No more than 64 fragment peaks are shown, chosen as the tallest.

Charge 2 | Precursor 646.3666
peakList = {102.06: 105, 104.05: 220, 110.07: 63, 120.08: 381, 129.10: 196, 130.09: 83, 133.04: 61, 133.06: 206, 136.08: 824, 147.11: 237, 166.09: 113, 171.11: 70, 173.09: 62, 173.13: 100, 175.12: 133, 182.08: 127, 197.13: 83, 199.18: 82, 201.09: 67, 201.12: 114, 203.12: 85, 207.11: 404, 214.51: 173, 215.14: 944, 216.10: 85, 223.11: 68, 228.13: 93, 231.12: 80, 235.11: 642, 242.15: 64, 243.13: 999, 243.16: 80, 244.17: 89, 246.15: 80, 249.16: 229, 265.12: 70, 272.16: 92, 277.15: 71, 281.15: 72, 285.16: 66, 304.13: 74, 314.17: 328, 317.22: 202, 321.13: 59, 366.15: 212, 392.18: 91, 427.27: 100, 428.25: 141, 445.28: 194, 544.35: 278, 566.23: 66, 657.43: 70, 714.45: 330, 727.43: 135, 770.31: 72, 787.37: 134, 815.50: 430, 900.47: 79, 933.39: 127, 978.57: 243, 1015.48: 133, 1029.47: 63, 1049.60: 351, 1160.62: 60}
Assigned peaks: 102.06: imm(E), 129.10: y1-H2O, 130.09: y1-NH3, 136.08: imm(Y), 147.11: y1, 171.11: int. GI, 173.09: int. EA-CO, 201.09: int. EA, 207.11: int. AY-CO, 215.14: a2, 228.13: int. VQ, 235.11: int. AY, 243.13: b2, 265.12: int. YT, 272.16: int. TGI, 285.16: int. VQG, 314.17: b3, 317.22: y3, 427.27: y4-H2O, 428.25: y4-NH3, 445.28: y4, 544.35: y5, 657.43: y6, 714.45: y7, 815.50: y8, 978.57: y9, 1049.60: y10, 1160.62: y11-H2O
Suggested sequence: LEAYTGIVQGLK (99%)
Mods: none; Formula: C59H98N14O18; Theoretical neutral mass: 1290.7184 Da; Neutral mass: 1290.719 Da; Order not fixed by the main ion series: L1-E2, G10-L11

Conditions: Organisms in this study: Bos taurus and Mus musculus. Protein cleavage by trypsin. Data were collected with HCD fragmentation on Q Exactive HF.